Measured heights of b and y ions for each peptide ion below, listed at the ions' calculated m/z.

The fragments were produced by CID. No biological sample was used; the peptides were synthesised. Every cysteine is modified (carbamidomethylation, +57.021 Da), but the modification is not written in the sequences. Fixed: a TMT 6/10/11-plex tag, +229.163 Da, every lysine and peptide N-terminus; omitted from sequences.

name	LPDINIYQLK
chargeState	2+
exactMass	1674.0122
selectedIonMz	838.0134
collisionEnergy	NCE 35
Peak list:
343.254 (43) b(1)
376.276 (14) y(1)
440.307 (4) b(2)
489.360 (12) y(2)
555.334 (61) b(3)
617.418 (12) y(3)
618.363 (2) y(8)(2+)
666.890 (7) y(9)(2+)
668.418 (7) b(4)
780.482 (32) y(4)
782.461 (12) b(5)
893.566 (8) y(5)
895.545 (13) b(6)
1007.609 (17) y(6)
1058.608 (9) b(7)
1120.693 (60) y(7)
1186.667 (11) b(8)
1235.720 (2) y(8)
1299.751 (8) b(9)
1332.772 (100) y(9)

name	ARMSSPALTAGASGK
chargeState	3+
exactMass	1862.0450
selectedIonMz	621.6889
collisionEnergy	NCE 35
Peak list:
260.668 (1) y(3)(2+)
301.207 (1) b(1)
324.698 (1) y(5)(2+)
360.216 (2) y(6)(2+)
376.276 (10) y(1)
381.710 (3) b(5)(2+)
410.740 (2) y(7)(2+)
430.237 (2) b(6)(2+)
433.297 (47) y(2)
457.308 (2) b(2)
465.755 (14) b(7)(2+)
467.282 (2) y(8)(2+)
502.801 (3) y(9)(2+)
520.329 (76) y(3)
522.297 (36) b(8)(2+)
551.327 (18) y(10)(2+)
572.821 (49) b(9)(2+)
588.349 (6) b(3)
591.366 (32) y(4)
594.843 (5) y(11)(2+)
608.339 (58) b(10)(2+)
636.850 (97) b(11)(2+)
638.359 (16) y(12)(2+)
648.388 (89) y(5)
672.369 (100) b(12)(2+)
715.885 (58) b(13)(2+)
719.425 (36) y(6)
744.396 (9) b(14)(2+)
762.413 (3) b(5)
820.473 (19) y(7)
930.503 (10) b(7)
933.557 (2) y(8)
1043.587 (11) b(8)
1101.646 (2) y(10)
1144.635 (3) b(9)
1215.672 (2) b(10)

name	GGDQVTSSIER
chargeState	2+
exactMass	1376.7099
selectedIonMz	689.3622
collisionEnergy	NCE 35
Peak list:
287.192 (6) b(1)
304.162 (2) y(2)
344.213 (6) b(2)
417.246 (2) y(3)
459.240 (100) b(3)
460.246 (18) y(8)(2+)
504.278 (4) y(4)
587.299 (36) b(4)
591.310 (7) y(5)
692.357 (8) y(6)
787.415 (13) b(6)
791.426 (9) y(7)
874.447 (8) b(7)
919.484 (88) y(8)
961.479 (13) b(8)
1034.511 (3) y(9)
1074.563 (9) b(9)
1091.533 (5) y(10)
1203.605 (35) b(10)

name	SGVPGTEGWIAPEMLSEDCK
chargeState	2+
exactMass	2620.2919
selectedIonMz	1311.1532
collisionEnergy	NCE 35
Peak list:
374.224 (3) b(2)
376.276 (2) y(1)
473.292 (29) b(3)
536.306 (35) y(2)
570.345 (1) b(4)
627.366 (2) b(5)
651.333 (9) y(3)
704.836 (1) y(10)(2+)
728.414 (4) b(6)
780.376 (5) y(4)
857.457 (23) b(7)
867.408 (21) y(5)
882.929 (1) y(13)(2+)
914.478 (6) b(8)
980.492 (12) y(6)
1026.484 (1) y(16)(2+)
1075.011 (16) y(17)(2+)
1100.557 (33) b(9)
1111.532 (18) y(7)
1213.641 (58) b(10)
1240.575 (8) y(8)
1284.679 (65) b(11)
1337.628 (100) y(9)
1381.731 (1) b(12)
1408.665 (77) y(10)
1510.774 (7) b(13)
1521.749 (23) y(11)
1641.814 (6) b(14)
1707.828 (5) y(12)
1754.898 (6) b(15)
1764.850 (22) y(13)
1841.931 (1) b(16)
1893.892 (5) y(14)
1970.973 (4) b(17)
1994.940 (2) y(15)